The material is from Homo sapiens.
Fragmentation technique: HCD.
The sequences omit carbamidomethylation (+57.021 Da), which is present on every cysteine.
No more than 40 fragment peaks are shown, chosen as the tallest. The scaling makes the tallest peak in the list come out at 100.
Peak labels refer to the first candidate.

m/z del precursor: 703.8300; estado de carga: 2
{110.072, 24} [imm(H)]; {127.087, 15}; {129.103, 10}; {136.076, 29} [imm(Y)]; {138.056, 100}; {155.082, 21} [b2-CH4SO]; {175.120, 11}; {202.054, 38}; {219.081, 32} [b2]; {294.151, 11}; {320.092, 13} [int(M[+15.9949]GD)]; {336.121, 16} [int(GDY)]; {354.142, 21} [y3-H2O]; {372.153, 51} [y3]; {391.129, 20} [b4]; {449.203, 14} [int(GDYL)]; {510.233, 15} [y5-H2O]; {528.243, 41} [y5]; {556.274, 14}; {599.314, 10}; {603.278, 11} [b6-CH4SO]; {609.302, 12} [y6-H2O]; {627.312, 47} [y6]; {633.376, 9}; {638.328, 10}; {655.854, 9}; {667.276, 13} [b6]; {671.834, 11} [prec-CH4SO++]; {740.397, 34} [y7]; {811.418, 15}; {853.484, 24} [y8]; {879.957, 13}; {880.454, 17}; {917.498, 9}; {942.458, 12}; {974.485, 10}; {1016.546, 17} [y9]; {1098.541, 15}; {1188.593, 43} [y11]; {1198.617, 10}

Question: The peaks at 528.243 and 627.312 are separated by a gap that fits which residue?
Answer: With a residue mass of 99.068, valine (V) matches the gap of 99.069.

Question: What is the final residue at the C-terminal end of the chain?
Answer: D, aspartate.

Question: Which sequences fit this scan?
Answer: AM[+15.9949]GDYLIVGVHTD, probability 90%

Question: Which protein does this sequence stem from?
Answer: Ethanolamine-phosphate cytidylyltransferase (PCYT2, Q99447), residues 47 to 59.

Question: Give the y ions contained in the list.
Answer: y3, y5, y6, y7, y8, y9 and y11.

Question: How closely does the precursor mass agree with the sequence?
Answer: The theoretical value, m/z 703.8347, yields a relative error of -6.6 ppm.